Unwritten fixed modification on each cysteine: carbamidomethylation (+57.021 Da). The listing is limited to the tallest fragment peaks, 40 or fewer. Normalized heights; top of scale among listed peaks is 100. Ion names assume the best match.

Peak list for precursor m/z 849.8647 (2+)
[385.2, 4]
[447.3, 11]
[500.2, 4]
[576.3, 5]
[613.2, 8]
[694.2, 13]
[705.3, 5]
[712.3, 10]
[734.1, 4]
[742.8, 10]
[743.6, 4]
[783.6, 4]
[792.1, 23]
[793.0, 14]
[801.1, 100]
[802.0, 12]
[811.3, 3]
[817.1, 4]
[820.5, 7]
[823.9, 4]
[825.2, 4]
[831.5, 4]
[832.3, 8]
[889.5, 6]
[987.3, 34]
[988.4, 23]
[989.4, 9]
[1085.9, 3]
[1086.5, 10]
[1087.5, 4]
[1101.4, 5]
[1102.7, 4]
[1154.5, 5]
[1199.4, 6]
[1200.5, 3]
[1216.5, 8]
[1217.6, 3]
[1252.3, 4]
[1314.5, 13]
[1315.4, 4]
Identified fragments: 447.3 y4, 576.3 y5, 705.3 y6, 987.3 y8, 1086.5 y9, 1199.4 y10, 1314.5 y11, 742.8 y13++, 385.2 b4, 500.2 b5, 613.2 b6, 712.3 b7, 889.5 y8-H3PO4, 1101.4 y10-H3PO4, 1216.5 y11-H3PO4, 1154.5 b11-H3PO4, 694.2 b7-H2O or y13-H3PO4++, 801.1 parent-H3PO4++, 1087.5 y9 M+1, 1200.5 y10 M+1, 1217.6 y11-H3PO4 M+1, 1315.4 y11 M+1
Call: DVGLDIVS[+79.9663]DEETNGR
Estimated confidence: confident
Lower-ranked matches: nothing close
Modifications: phosphorylation on S8
Chemical formula: C65H108N19O32P
Theoretical neutral mass: 1697.7145 Da
Mass error: +0.2 ppm
Intensity explained: 66%

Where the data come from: Sample source (organism): Arabidopsis thaliana. Conditions of this sample: material: guard cell protoplasts; extract: phosphopeptides (HAMMOC enrichment). Protein digestion was performed with trypsin. Note that the instrument was LTQ Orbitrap. MS2 resolution: low (0.5 m/z tolerance).